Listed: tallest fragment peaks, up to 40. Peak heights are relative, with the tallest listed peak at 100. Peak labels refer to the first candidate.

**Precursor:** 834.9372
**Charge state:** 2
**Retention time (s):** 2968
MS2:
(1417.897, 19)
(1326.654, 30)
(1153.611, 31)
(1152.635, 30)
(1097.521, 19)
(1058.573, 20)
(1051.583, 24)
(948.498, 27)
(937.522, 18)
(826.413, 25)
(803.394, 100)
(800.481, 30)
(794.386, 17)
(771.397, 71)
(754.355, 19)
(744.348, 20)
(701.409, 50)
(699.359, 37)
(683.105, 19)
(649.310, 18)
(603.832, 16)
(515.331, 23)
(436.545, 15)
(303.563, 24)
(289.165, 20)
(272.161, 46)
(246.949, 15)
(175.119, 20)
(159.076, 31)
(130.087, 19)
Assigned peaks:
159.08  b2
175.12  y1
272.16  b3
289.17  y2
515.33  y4
699.36  y11(2+)
701.41  y5
800.48  y6
826.41  precursor-17(2+)
1051.58  y8
1152.64  y9
Rank 1: SALAC(pam)TNHVWLLNR (high, 99%)
Formula: C73H117N23O20S; Theoretical neutral mass: 1667.8566 Da; Error: +1.9 ppm; Explained intensity: 39%; Species: Bos taurus; Precursor neutral mass: 1667.860 Da

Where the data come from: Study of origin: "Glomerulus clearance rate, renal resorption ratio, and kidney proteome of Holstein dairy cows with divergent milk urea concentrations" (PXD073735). The biological material was derived from Bos taurus. Experimental condition: strain: German Holstein; material: kidney cortex and medulla; medium: total mixed ration, 15% crude protein. Digestion protease: trypsin. Data were collected on Q Exactive HF.